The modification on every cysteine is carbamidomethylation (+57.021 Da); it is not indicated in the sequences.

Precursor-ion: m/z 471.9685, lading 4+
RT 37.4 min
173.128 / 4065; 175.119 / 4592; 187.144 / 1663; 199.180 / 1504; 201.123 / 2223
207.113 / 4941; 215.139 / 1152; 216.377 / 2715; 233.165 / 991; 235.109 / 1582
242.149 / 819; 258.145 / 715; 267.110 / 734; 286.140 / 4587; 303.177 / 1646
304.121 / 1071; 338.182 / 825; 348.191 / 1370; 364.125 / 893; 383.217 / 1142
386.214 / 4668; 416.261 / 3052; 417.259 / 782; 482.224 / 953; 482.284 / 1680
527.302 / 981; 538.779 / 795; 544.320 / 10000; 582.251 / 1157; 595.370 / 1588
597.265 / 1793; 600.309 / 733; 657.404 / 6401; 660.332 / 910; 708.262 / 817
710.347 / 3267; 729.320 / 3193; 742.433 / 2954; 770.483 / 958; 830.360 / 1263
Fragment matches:
175.12	y1
267.11	b2
338.18	y5-17^2
364.13	b3-18
527.30	y4-18
538.78	y9^2
708.26	b5
Peptide call: EHDYYTPTGEFRVDR (confidence 0.90)
Precursor error: +0.6 ppm | Explained intensity: 11% | Bonds covered: 4 of 14 | Protein match: Dolichyl-diphosphooligosaccharide--protein glycosyltransferase subunit STT3A (STT3A, Q2KJI2) | Precursor neutral mass: 1883.845 Da | Order not fixed by the main ion series: E1-H2, D3-Y5, P7-D14

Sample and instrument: The sample was obtained from Bos taurus. Recorded for this sample: material: anterior pituitary; treatment: high plane of nutrition; time: 21 weeks of age. Protease for the digest: trypsin. Tandem mass spectra were obtained on Q Exactive HF by means of HCD fragmentation.